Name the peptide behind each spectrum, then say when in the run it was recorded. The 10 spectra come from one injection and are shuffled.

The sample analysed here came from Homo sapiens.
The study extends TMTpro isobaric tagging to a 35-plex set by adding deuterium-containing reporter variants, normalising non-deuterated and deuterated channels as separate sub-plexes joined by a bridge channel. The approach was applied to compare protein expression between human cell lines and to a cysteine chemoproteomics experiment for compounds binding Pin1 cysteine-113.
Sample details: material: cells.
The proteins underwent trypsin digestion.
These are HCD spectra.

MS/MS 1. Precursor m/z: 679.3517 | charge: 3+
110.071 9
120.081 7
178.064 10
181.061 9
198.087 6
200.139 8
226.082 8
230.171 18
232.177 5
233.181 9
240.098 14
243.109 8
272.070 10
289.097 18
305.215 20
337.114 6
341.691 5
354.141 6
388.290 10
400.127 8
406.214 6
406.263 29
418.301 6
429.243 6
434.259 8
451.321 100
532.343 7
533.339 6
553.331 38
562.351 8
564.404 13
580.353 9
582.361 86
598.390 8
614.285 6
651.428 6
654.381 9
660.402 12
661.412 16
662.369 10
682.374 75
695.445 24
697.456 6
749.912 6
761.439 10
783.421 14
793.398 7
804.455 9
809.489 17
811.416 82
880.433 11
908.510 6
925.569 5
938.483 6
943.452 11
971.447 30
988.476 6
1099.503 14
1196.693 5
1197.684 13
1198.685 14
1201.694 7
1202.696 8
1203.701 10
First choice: [+304.2071]-TFEEC[+57.0215]QQNLMK[+304.2071]
Probability: 99%
Assigned peaks: 451.321 = y1+ | 582.361 = y2+ | 811.416 = b4+ | 682.374 = b3+ | 553.331 = b2+ | 971.447 = b5+ | 406.263 = b1+ | 695.445 = y3+ | 305.215 = tag ion | 289.097 = C[+57.0215]Q internal | 809.489 = y4+ | 1099.503 = b6+ | 783.421 = a4+ | 943.452 = a5+ | 654.381 = a3+ | 243.109 = QN internal | 120.081 = immonium F | 793.398 = b4-H2O+
tR = 45.9 min

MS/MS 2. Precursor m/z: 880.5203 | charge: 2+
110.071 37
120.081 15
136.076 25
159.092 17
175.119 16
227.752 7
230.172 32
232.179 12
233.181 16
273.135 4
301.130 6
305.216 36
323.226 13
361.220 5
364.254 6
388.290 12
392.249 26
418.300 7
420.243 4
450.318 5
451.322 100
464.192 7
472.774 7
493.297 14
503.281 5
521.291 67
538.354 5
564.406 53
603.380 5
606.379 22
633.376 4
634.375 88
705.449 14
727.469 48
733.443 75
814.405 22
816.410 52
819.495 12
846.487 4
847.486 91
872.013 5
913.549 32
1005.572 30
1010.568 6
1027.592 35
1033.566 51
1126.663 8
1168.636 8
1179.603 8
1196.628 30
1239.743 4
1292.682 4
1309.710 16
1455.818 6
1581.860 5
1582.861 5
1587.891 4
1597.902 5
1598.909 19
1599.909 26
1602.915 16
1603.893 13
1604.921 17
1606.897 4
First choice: [+304.2071]-SELVNWYLK[+304.2071]
Probability: 99%
Assigned peaks: 451.322 = y1+ | 847.486 = b5+ | 634.375 = b3+ | 733.443 = b4+ | 521.291 = b2+ | 564.406 = y2+ | 1033.566 = b6+ | 727.469 = y3+ | 305.216 = tag ion | 1027.592 = y5+ | 913.549 = y4+ | 1196.628 = b7+ | 1005.572 = a6+ | 392.249 = b1+ | 136.076 = immonium Y | 606.379 = a3+ | 159.092 = immonium W | 1309.710 = b8+ | 705.449 = a4+ | 493.297 = a2+ | 819.495 = a5+ | 1126.663 = y6+ | 1179.603 = b7-NH3+ | 1168.636 = a7+ | 464.192 = NWY internal | 364.254 = a1+ | 301.130 = NW internal | 1010.568 = y5-NH3+ | 503.281 = b2-H2O+ | 872.013 = precursor-NH3++ | 1292.682 = b8-NH3+ | 273.135 = NW-CO internal | 1239.743 = y7+
tR = 77.0 min

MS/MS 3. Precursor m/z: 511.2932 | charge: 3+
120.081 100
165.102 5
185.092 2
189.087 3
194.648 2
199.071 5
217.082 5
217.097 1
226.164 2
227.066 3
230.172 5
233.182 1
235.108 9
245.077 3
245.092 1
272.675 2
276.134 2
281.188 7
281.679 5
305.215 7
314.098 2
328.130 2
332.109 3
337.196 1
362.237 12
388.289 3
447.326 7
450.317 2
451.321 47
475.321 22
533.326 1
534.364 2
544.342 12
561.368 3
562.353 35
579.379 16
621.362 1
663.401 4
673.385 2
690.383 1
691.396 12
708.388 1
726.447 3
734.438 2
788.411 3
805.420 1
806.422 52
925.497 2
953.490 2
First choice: [+304.2071]-GLSEDFQK[+304.2071]
Probability: 99%
Assigned peaks: 120.081 = immonium F | 806.422 = b5+ | 451.321 = y1+ | 562.353 = b3+ | 475.321 = b2+ | 579.379 = y2+ | 362.237 = b1+ | 544.342 = b3-H2O+ | 691.396 = b4+ | 447.326 = a2+ | 305.215 = tag ion | 281.679 = y2-NH3++ | 217.082 = SE internal | 199.071 = SE-H2O internal | 663.401 = a4+ | 227.066 = ED-H2O internal | 561.368 = y2-H2O+ | 332.109 = SED internal | 726.447 = y3+ | 788.411 = b5-H2O+ | 245.077 = ED internal | 189.087 = SE-CO internal | 276.134 = FQ internal | 673.385 = b4-H2O+ | 226.164 = y1++ | 925.497 = a6+ | 953.490 = b6+ | 314.098 = SED-H2O internal
tR = 40.9 min

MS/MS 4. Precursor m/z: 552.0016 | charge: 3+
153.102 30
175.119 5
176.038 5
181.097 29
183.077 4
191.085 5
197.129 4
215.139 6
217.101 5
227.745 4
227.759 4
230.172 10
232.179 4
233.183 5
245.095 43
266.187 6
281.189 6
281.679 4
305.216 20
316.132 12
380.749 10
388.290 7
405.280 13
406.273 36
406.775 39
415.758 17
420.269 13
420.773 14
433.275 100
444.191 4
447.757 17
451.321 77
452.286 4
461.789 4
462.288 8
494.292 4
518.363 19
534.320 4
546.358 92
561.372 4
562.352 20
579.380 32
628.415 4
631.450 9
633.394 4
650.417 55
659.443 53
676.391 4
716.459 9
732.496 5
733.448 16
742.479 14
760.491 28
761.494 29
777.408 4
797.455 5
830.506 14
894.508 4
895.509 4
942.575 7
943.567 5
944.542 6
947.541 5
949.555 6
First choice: [+304.2071]-QILTPM[+15.9949]AQK[+304.2071]
Probability: 99%
Assigned peaks: 433.275 = b1+ | 546.358 = b2+ | 451.321 = y1+ | 650.417 = y3+ | 659.443 = b3+ | 245.095 = PM[+15.9949] internal | 579.380 = y2+ | 760.491 = b4+ | 562.352 = y2-NH3+ | 305.216 = tag ion | 518.363 = a2+ | 415.758 = y5-CH4SO++ | 447.757 = y5++ | 742.479 = b4-H2O+ | 830.506 = y5-CH4SO+ | 405.280 = a1+ | 316.132 = PM[+15.9949]A internal | 631.450 = a3+ | 215.139 = LT internal | 732.496 = a4+ | 797.455 = y4+ | 217.101 = PM[+15.9949]-CO internal | 895.509 = y5+ isotope | 894.508 = y5+ | 197.129 = LT-H2O internal | 633.394 = y3-NH3+ | 561.372 = y2-H2O+ | 281.679 = y2-NH3++ | 444.191 = PM[+15.9949]AQ internal
tR = 36.6 min

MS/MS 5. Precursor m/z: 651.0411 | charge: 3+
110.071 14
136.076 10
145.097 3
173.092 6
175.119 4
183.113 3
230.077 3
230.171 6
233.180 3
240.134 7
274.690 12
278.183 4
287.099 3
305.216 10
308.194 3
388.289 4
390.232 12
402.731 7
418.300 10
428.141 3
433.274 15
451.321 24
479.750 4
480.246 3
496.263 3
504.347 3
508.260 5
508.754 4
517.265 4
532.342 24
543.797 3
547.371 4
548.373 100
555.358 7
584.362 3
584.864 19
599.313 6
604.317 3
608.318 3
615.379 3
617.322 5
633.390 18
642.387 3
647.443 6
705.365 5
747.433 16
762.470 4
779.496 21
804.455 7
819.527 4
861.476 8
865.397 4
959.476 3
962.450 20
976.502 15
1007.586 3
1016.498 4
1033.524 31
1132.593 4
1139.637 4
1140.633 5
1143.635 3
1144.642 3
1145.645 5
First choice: [+304.2071]-QVTNGGDGVTAVPK[+304.2071]
Probability: 99%
Assigned peaks: 548.373 = y2+ | 1033.524 = b8+ | 451.321 = y1+ | 532.342 = b2+ | 633.390 = b3+ | 747.433 = b4+ | 976.502 = b7+ | 433.274 = b1+ | 274.690 = y2++ | 305.216 = tag ion | 861.476 = b6+ | 804.455 = b5+ | 173.092 = TA internal | 647.443 = y3+ | 1132.593 = b9+ | 1016.498 = b8-NH3+ | 819.527 = y5+ | 145.097 = TA-CO internal | 287.099 = GGDG internal | 615.379 = b3-H2O+ | 504.347 = a2+ | 959.476 = b7-NH3+ | 230.077 = GGD internal
Probably mixed in: [+304.2071]-LHYGTDPC[+57.0215]TGQPFR (3+), giving 175.119 = y1+ | 555.358 = b2+ | 604.317 = y5+ | 705.365 = y6+ | 865.397 = y7+ | 962.450 = y8+
tR = 32.3 min

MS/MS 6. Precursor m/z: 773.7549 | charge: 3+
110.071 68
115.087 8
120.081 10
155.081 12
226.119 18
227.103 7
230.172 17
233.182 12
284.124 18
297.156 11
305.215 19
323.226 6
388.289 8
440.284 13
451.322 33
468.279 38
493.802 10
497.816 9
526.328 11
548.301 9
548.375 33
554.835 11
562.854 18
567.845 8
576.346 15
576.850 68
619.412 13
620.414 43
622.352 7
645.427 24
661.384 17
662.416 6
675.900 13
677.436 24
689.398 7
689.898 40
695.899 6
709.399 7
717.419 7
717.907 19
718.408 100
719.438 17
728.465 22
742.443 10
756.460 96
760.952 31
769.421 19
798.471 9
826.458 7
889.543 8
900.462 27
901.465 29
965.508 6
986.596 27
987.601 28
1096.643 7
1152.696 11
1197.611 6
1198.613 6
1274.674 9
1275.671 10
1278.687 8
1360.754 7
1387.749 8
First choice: [+304.2071]-YPGFMPQAHPGLGGGPK[+304.2071]
Probability: 99%
Assigned peaks: 110.071 = immonium H | 468.279 = b1+ | 548.375 = y2+ | 451.322 = y1+ | 901.465 = b5+ isotope | 987.601 = y8+ isotope | 900.462 = b5+ | 986.596 = y8+ | 769.421 = b4+ | 305.215 = tag ion | 719.438 = y5+ | 440.284 = a1+ | 297.156 = PQA internal | 120.081 = immonium F | 493.802 = y8++ | 889.543 = y7+ | 622.352 = b3+ | 662.416 = y4+
tR = 54.1 min

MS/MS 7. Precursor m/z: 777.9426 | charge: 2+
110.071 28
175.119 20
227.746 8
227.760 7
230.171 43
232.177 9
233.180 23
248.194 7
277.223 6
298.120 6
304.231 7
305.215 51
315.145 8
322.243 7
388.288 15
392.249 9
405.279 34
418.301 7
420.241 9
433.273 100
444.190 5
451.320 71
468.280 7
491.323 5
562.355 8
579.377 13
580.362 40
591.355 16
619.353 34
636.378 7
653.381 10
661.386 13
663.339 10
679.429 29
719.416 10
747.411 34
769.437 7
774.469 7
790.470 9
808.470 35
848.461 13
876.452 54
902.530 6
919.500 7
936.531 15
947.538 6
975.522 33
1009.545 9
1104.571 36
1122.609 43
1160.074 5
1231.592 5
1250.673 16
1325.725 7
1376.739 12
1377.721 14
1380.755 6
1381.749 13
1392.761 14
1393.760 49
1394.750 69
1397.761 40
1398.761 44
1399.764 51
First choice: [+304.2071]-QWQEVEK[+304.2071]
Probability: 99%
Assigned peaks: 433.273 = b1+ | 451.320 = y1+ | 876.452 = b4+ | 305.215 = tag ion | 1122.609 = y6+ | 580.362 = y2+ | 1104.571 = b6+ | 808.470 = y4+ | 619.353 = b2+ | 747.411 = b3+ | 405.279 = a1+ | 975.522 = b5+ | 679.429 = y3+ | 591.355 = a2+ | 936.531 = y5+ | 848.461 = a4+ | 719.416 = a3+ | 790.470 = y4-H2O+ | 562.355 = y2-H2O+ | 315.145 = WQ internal | 919.500 = y5-NH3+ | 444.190 = WQE internal
tR = 33.6 min

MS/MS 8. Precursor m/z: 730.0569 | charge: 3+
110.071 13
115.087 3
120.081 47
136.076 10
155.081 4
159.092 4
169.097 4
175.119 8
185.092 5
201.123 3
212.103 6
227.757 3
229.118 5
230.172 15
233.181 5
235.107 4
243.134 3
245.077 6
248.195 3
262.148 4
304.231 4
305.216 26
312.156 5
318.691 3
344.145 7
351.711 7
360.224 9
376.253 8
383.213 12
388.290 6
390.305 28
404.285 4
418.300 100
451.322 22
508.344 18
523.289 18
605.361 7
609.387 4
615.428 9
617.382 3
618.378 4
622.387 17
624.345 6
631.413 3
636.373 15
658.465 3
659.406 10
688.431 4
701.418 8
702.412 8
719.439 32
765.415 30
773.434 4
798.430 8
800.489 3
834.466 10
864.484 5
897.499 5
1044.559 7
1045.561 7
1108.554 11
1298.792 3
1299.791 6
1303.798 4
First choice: [+304.2071]-AM[+15.9949]IEVEDFVDPNGK[+304.2071]
Probability: 99%
Assigned peaks: 120.081 = immonium F | 719.439 = y4+ | 765.415 = b4+ | 305.216 = tag ion | 451.322 = y1+ | 508.344 = y2+ | 523.289 = b2+ | 622.387 = y3+ | 636.373 = b3+ | 1108.554 = b7+ | 834.466 = y5+ | 360.224 = y4++ | 376.253 = b1+ | 701.418 = b4-CH4SO+ | 702.412 = y4-NH3+ | 351.711 = y4-NH3++ | 1045.561 = b7-CH4SO+ isotope | 1044.559 = b7-CH4SO+ | 344.145 = VED internal | 605.361 = y3-NH3+ | 864.484 = b5+ | 312.156 = VDP internal | 800.489 = b5-CH4SO+
tR = 70.0 min

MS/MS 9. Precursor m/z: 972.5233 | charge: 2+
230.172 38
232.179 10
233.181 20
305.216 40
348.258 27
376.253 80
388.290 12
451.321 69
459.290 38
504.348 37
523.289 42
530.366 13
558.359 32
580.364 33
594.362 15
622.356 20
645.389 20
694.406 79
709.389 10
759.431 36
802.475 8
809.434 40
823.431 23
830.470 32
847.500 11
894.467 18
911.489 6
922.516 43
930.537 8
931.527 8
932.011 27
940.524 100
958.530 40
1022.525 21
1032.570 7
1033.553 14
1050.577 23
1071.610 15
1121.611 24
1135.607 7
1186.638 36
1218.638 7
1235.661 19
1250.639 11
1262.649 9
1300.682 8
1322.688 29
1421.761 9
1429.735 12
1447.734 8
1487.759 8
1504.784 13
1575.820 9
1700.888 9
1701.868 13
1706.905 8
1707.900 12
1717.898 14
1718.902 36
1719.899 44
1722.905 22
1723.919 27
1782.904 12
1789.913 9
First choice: [+304.2071]-AM[+15.9949]VSNAQLDNEK[+304.2071]
Probability: 99%
Assigned peaks: 940.524 = precursor-CH4SO++ | 376.253 = b1+ | 694.406 = y3+ | 451.321 = y1+ | 922.516 = y5+ | 523.289 = b2+ | 305.216 = tag ion | 809.434 = y4+ | 958.530 = b7-CH4SO+ | 459.290 = b2-CH4SO+ | 1186.638 = b9-CH4SO+ | 759.431 = b5-CH4SO+ | 580.364 = y2+ | 558.359 = b3-CH4SO+ | 830.470 = b6-CH4SO+ | 1322.688 = y9+ | 348.258 = a1+ | 1121.611 = y7+ | 1050.577 = y6+ | 823.431 = b5+ | 1022.525 = b7+ | 622.356 = b3+ | 645.389 = b4-CH4SO+ | 1235.661 = y8+ | 894.467 = b6+ | 594.362 = a3+ | 1071.610 = b8-CH4SO+ | 1033.553 = y6-NH3+ | 1429.735 = b11-CH4SO+ | 1250.639 = b9+ | 709.389 = b4+ | 1421.761 = y10+ | 1300.682 = b10-CH4SO+ | 1135.607 = b8+ | 1032.570 = y6-H2O+ | 1218.638 = y8-NH3+
tR = 24.9 min

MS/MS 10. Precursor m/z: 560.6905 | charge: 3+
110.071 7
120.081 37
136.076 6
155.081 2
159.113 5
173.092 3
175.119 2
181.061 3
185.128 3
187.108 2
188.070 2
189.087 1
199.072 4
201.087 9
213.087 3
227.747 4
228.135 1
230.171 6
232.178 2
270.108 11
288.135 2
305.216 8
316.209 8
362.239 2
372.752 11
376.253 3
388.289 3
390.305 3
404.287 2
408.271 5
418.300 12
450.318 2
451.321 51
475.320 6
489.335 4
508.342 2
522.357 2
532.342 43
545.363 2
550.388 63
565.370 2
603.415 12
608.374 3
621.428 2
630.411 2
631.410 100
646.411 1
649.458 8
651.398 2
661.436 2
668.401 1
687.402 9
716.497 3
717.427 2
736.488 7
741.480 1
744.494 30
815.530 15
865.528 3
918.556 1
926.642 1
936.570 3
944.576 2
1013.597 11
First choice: [+304.2071]-LNVIAESVVK[+304.2071]
Probability: 99%
Assigned peaks: 631.410 = b3+ | 550.388 = y2+ | 451.321 = y1+ | 532.342 = b2+ | 744.494 = b4+ | 815.530 = b5+ | 603.415 = a3+ | 418.300 = b1+ | 1013.597 = b7-H2O+ | 201.087 = AE internal | 649.458 = y3+ | 305.216 = tag ion | 736.488 = y4+ | 159.113 = SV-CO internal | 716.497 = a4+ | 185.128 = IA internal | 173.092 = AE-CO internal | 390.305 = a1+ | 936.570 = y6+ | 865.528 = y5+ | 187.108 = SV internal | 944.576 = b6+ | 918.556 = y6-H2O+
tR = 75.1 min